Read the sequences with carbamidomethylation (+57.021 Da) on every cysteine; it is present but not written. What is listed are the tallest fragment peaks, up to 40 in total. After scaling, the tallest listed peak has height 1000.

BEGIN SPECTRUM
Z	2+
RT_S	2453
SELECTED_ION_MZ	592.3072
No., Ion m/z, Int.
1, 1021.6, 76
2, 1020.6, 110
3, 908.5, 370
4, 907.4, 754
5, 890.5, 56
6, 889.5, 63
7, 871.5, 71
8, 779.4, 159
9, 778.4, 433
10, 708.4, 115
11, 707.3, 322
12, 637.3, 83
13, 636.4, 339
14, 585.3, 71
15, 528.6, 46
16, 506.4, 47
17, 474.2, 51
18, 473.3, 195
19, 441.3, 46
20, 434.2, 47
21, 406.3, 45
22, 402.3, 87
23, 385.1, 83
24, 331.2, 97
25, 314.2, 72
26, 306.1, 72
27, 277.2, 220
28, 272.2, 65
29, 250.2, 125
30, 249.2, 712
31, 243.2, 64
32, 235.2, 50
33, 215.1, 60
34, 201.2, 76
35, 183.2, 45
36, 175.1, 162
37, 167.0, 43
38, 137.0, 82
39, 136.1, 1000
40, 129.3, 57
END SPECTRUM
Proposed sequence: YLEAAYAAGVR
Probability correct: 99%
Runners-up: none in contention
PTMs: none
Formula: C54H82N14O16
Calculated mass: 1182.6033 Da
Error: -2.9 ppm
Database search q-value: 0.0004
Cleavage: one end was not made by the enzyme
Assigned peaks: {"175.1": "y1", "331.2": "y3", "402.3": "y4", "473.3": "y5", "636.4": "y6", "707.3": "y7", "778.4": "y8", "907.4": "y9", "1020.6": "y10", "277.2": "b2", "406.3": "b3", "314.2": "y3-17", "385.1": "y4-17", "889.5": "y9-18", "249.2": "a2", "474.2": "y5 M+1", "637.3": "y6 M+1", "708.4": "y7 M+1", "779.4": "y8 M+1", "908.5": "y9 M+1", "1021.6": "y10 M+1"}

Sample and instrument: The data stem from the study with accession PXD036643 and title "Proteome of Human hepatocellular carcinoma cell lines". Sample from Homo sapiens. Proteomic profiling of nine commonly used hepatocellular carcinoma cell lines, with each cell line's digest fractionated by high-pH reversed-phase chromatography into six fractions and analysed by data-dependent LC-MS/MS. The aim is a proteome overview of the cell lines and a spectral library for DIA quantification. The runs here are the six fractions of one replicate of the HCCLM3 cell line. Experimental condition: run type: fraction series; strain: HCCLM3; material: cultured cells; health: hepatocellular carcinoma; medium: DMEM with 10% fetal bovine serum; extract: whole-cell lysate tryptic peptides, high-pH reversed-phase fractionated; fraction: 4. Protease: trypsin. The measurements used Q Exactive HF as the mass spectrometer and HCD for fragmentation. MS2 resolution: low (0.5 m/z tolerance).